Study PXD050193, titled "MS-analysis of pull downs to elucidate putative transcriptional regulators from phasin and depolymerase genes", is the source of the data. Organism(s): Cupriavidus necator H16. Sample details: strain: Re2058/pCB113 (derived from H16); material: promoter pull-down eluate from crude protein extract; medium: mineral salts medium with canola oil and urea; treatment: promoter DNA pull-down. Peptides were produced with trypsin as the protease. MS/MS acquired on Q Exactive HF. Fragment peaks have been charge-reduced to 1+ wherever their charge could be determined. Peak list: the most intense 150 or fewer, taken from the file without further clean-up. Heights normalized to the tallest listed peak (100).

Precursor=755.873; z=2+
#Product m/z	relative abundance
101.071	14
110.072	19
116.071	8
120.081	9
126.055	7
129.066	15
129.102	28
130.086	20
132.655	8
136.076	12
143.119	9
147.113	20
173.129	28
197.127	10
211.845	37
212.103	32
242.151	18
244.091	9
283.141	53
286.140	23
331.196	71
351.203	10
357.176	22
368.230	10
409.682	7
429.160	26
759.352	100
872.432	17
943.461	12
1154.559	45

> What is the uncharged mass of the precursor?
First m/z − 1.00728, then × 2: 1509.731 Da.

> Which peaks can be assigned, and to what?
147.113: y1+ +K | 331.196: y3+ +PS | 759.352: y7+ | 872.432: y8+ +L | 943.461: y9+ +A | 1154.559: y11+ +PN | 129.066: b2+ +AG | 242.151: b3+ +L | 357.176: b4+ +D | 129.102: y1-H2O+ | 130.086: y1-NH3+ | 101.071: a2+ | 212.103: int PN | 283.141: int PNA | 286.140: int GLD | 429.160: int PESD

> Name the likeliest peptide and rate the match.
#1 AGLDPNALPESDPSK: 99%

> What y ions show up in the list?
y1, y3, y7, y8, y9 and y11.

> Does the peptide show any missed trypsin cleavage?
None present.

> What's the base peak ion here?
Identity of m/z 759.352: y7+ - the last 7 residues (PESDPSK), charge 1+.

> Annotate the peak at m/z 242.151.
The m/z 242.151 peak is b3+, meaning the first 3 residues (AGL), charge 1+.